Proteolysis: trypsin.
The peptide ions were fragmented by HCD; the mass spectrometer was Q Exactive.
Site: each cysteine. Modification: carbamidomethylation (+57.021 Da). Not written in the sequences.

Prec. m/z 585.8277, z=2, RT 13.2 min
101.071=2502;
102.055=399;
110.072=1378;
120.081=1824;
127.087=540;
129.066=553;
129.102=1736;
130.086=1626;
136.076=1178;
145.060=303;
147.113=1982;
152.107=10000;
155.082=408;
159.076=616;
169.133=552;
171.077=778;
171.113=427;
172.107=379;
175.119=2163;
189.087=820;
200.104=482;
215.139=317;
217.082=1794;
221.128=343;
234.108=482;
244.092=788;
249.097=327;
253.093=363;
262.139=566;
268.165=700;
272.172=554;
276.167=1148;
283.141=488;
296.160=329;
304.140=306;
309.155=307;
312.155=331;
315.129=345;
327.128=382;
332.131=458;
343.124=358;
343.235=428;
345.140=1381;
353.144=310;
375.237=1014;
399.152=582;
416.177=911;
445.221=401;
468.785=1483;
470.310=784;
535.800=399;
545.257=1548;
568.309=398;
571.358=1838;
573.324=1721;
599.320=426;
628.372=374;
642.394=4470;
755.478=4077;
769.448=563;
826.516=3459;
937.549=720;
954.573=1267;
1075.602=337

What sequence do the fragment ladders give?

At charge 2+, a precursor m/z of 585.8277 gives a neutral mass of 1169.641 Da.

y-ion ladder, read starting at the C-terminus, from H2O plus a proton (19.018):
y1 175.119: +156.101 = R
y2 276.167: +101.048 = T
y3 375.237: +99.070 = V
y 571.358: +196.121 = a gap that fits P + V (order open)
y 642.394: +71.036 = A
y 755.478: +113.084 = L/I
y 826.516: +71.038 = A
y 954.573: +128.057 = Q
Delta mass, final y ion to intact peptide (MH+): 216.08 = a gap that fits D + T, or E + S (order open)

b series (read from the N-terminus; start 1.007, a proton):
b2 217.082: +216.075 = a gap that fits D + T, or E + S (order open)
b3 345.140: +128.058 = Q
b4 416.177: +71.037 = A

These singly charged ions give only part of the sequence: [216.075]QALA[196.121]VTR. Leu and Ile weigh the same, so both are written L.

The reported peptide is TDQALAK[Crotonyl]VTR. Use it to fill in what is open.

Gap 216.075 -> TD (216.075)
Gap 196.121 -> K[Crotonyl] (196.121)
Total: 1169.640 Da calculated, 1169.641 Da from the precursor.

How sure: very high, 99%
Marked peaks: 101.071 [immonium Q]; 175.119 [y1]; 189.087 [a2]; 217.082 [b2]; 276.167 [y2]; 315.129 [int(DQA)]; 327.128 [b3-H2O]; 345.140 [b3]; 375.237 [y3]; 399.152 [b4-NH3]; 416.177 [b4]; 468.785 [y8-H2O++]; 571.358 [y4]; 642.394 [y5]; 755.478 [y6]; 826.516 [y7]; 937.549 [y8-NH3]; 954.573 [y8]